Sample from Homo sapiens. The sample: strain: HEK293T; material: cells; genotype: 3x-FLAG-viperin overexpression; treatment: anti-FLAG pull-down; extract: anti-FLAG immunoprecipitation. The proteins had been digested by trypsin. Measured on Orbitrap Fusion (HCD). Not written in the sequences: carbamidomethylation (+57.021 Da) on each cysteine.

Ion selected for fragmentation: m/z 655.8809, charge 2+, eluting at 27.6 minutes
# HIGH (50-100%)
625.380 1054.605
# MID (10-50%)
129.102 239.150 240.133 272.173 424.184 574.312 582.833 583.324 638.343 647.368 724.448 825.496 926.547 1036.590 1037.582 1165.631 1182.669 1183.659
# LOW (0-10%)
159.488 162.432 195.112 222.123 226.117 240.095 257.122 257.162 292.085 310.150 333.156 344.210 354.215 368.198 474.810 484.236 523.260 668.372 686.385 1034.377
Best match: KQQTTVPQKPR (99%)
Formula: C56H99N19O17 | Monoisotopic mass: 1309.7466 Da | Mass error: +0.5 ppm | Intensity explained: 71% | Neutral mass: 1309.747 Da
Fragment matches:
- 226.12: int. PQ
- 239.15: b_2-H2O
- 240.13: b_2-NH3
- 257.16: b_2
- 272.17: y_2
- 354.22: y_6-NH3++
- 368.20: b_3-NH3
- 582.83: y_10-H2O++
- 583.32: y_10-NH3++
- 625.38: y_5
- 647.37: prec-NH3++
- 668.37: b_6-H2O
- 686.39: b_6
- 724.45: y_6
- 825.50: y_7
- 926.55: y_8
- 1036.59: y_9-H2O
- 1037.58: y_9-NH3
- 1054.61: y_9
- 1165.63: y_10-NH3
- 1182.67: y_10